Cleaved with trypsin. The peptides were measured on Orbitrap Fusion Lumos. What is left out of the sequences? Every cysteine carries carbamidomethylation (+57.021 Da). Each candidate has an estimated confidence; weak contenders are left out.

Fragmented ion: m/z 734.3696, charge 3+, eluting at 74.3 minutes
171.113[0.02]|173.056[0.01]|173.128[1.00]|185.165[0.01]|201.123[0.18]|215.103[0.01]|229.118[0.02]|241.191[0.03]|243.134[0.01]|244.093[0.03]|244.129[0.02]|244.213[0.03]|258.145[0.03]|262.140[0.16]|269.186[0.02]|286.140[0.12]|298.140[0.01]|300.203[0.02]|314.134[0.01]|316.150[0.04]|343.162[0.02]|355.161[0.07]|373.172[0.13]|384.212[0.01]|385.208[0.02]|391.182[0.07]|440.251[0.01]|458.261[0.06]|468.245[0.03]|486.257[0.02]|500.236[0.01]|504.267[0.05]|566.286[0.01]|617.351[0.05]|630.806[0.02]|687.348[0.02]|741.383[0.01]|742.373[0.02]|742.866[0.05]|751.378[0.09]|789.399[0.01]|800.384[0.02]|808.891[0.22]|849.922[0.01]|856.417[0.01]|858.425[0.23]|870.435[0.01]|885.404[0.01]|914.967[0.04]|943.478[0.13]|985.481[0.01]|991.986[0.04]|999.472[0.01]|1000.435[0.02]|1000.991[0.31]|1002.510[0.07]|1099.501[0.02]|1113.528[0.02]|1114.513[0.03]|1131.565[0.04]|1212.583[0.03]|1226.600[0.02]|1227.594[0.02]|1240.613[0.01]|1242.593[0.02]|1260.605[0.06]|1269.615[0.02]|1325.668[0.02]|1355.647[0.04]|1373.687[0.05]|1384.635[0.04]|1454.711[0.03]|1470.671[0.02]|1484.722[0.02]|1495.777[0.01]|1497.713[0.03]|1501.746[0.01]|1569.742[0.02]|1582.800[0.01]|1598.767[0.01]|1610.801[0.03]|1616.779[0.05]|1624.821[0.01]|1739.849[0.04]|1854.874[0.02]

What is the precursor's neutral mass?
Taking the proton mass 1.00728 off the m/z and then multiplying by 3 gives 2200.087 Da.

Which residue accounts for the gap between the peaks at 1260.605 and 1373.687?
Spacing 113.082 -> leucine or isoleucine (L/I), residue mass 113.084.

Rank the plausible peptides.
SIDGLVDQLEEGRGDIIEDK
Confidence in the match: 99%

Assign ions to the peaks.
171.113 [GL internal], 173.056 [DG internal], 173.128 [a2], 201.123 [b2], 215.103 [VD internal], 229.118 [ID internal], 243.134 [LE internal], 244.093 [DQ internal], 244.129 [y2-H2O], 262.140 [y2], 286.140 [IDG internal], 298.140 [b3-H2O], 316.150 [b3], 343.162 [VDQ internal], 355.161 [b4-H2O], 373.172 [b4], 385.208 [DGLV internal], 391.182 [y3], 458.261 [a5], 468.245 [b5-H2O], 486.257 [b5], 500.236 [QLEE internal], 504.267 [y4], 566.286 [y10++], 617.351 [y5], 630.806 [y11++], 687.348 [y12++], 742.373 [y13-H2O++], 742.866 [y13-NH3++], 751.378 [y13++], 789.399 [y7], 800.384 [y14-NH3++], 808.891 [y14++], 858.425 [y15++], 914.967 [y16++], 943.478 [y17++], 991.986 [y18-H2O++], 1000.991 [y18++], 1131.565 [y10], 1242.593 [y11-H2O], 1260.605 [y11], 1373.687 [y12], 1484.722 [y13-NH3], 1501.746 [y13], 1598.767 [y14-H2O], 1616.779 [y14]